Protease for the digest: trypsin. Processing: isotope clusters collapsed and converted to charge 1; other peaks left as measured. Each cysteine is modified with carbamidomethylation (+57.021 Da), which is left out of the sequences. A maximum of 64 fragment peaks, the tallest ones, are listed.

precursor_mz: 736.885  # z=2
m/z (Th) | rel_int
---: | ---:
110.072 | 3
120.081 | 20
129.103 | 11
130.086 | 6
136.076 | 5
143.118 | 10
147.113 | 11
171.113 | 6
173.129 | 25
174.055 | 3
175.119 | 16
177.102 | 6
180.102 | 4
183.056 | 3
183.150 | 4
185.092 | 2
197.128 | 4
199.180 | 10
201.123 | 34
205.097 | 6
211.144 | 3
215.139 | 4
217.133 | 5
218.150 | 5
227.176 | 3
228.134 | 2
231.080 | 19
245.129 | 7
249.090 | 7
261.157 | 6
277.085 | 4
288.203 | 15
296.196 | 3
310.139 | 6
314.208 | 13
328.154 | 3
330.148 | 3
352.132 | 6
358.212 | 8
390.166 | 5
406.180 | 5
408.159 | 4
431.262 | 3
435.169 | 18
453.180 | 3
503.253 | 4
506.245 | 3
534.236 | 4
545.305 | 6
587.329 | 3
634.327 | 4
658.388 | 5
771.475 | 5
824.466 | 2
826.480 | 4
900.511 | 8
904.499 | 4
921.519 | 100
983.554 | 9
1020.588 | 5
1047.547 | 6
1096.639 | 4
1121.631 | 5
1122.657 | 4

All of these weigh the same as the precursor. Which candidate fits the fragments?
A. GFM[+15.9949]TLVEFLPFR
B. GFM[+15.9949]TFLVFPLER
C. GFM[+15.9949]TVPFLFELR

GFM[+15.9949]TVPFLFELR, option C.

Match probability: 0.99
Ion assignments:
120.08  imm F
175.12  y1
177.10  a2
205.10  b2
288.20  y2
352.13  b3
358.21  internal PFL
435.17  b4-H2O
453.18  b4
534.24  b5-H2O
634.33  internal PFLFE
824.47  y6
904.50  y7-NH3
921.52  y7
1020.59  y8
1121.63  y9